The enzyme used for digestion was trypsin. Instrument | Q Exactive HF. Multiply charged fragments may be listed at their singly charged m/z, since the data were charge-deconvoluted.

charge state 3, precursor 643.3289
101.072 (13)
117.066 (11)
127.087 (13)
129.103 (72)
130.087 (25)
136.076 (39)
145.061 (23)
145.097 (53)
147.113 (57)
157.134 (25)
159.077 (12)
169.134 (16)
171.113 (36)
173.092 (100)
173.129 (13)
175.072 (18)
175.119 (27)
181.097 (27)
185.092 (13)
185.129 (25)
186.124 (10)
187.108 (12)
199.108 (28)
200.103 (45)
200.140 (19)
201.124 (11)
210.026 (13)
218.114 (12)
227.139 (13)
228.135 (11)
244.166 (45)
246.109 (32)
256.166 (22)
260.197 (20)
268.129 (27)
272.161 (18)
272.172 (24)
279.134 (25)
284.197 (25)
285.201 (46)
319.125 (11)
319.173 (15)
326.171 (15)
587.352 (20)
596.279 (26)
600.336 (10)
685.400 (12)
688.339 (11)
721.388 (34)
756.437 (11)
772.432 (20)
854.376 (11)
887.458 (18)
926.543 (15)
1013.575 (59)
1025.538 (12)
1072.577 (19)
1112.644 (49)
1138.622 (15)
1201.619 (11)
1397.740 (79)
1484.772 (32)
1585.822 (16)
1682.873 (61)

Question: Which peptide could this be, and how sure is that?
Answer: SGTPTSPVEGKDGQTTLPR - 0.99

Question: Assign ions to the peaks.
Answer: 101.072 (immonium Q), 117.066 (a2), 145.061 (b2), 175.119 (y1), 218.114 (a3), 246.109 (b3), 272.172 (y2), 326.171 (int. PVE), 587.352 (y5), 772.432 (y7), 887.458 (y8), 1072.577 (y10), 1201.619 (y11), 1397.740 (y13), 1484.772 (y14), 1585.822 (y15), 1682.873 (y16)